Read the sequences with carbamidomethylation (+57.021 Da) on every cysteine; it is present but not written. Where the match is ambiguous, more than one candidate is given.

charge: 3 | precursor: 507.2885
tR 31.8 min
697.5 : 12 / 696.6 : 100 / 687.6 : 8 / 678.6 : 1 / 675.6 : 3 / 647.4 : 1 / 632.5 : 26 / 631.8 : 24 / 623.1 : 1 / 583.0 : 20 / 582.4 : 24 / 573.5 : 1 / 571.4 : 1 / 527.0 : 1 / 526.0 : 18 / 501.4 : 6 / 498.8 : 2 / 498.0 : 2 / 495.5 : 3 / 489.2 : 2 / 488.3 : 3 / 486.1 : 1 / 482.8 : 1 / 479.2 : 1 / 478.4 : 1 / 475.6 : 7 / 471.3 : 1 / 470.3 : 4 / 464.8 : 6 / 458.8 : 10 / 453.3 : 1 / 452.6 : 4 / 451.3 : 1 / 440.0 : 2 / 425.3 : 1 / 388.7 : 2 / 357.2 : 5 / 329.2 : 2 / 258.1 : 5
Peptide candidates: {"GAEVLTAQFVQKTK": "very strong"}
Formula: C68H114N18O21; Calculated monoisotopic mass: 1518.8406 Da; Precursor mass error: +2.0 ppm; Intensity explained: 65%; Bond coverage: 6 of 13; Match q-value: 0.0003; Precursor neutral mass: 1518.844 Da
Fragment ions: 258.1 b3 | 329.2 a4 | 357.2 b4 | 440.0 y7^2+ | 470.3 b5 | 471.3 b5 isotope | 475.6 y8^2+ | 501.4 prec-H2O^3+ | 526.0 y9^2+ | 582.4 y10^2+ | 631.8 y11^2+ | 687.6 b13^2+ or y12-H2O^2+ | 696.6 y12^2+

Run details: Conditions of this sample: run type: standard; material: synthetic tryptic peptide pool. Spectra were recorded on Orbitrap Fusion ETD using CID fragmentation. Expect fragment mass errors of up to 0.5 m/z. Origin: chemical peptide synthesis.